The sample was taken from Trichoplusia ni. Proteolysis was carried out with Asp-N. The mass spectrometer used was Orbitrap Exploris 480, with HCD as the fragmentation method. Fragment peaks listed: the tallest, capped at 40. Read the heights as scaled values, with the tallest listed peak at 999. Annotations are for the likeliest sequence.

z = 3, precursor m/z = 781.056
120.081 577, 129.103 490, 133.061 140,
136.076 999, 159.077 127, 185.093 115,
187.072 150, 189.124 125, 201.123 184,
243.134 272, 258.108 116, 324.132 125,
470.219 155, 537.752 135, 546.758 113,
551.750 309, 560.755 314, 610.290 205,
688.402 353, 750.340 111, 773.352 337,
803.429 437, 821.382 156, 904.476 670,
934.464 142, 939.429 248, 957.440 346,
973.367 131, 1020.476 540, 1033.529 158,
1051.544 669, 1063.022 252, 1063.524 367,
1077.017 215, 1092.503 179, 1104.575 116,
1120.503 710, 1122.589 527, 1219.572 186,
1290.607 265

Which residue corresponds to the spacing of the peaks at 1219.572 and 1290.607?
Measured gap 71.035 versus residue mass 71.037: a match to alanine (A).

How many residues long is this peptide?
It has 21 residues.

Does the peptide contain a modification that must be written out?
No reportable modification.

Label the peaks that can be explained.
m/z 189.124: y2
m/z 688.402: y6
m/z 803.429: y7
m/z 904.476: y8
m/z 1051.544: y9
m/z 1122.589: y10
m/z 773.352: b7
m/z 957.440: b9
m/z 1120.503: b10
m/z 560.755: b10^2
m/z 1219.572: b11
m/z 610.290: b11^2
m/z 1290.607: b12
m/z 1020.476: b18^2
m/z 1077.017: b19^2
m/z 1033.529: y9-18
m/z 1104.575: y10-18
m/z 939.429: b9-18
m/z 470.219: b9-18^2
m/z 551.750: b10-18^2
m/z 1092.503: a10
m/z 185.093: PS internal
m/z 120.081: imm F
m/z 136.076: imm Y

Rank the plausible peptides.
1. DQGNRTTPSYVAFTDTERLIG (prob. 99%)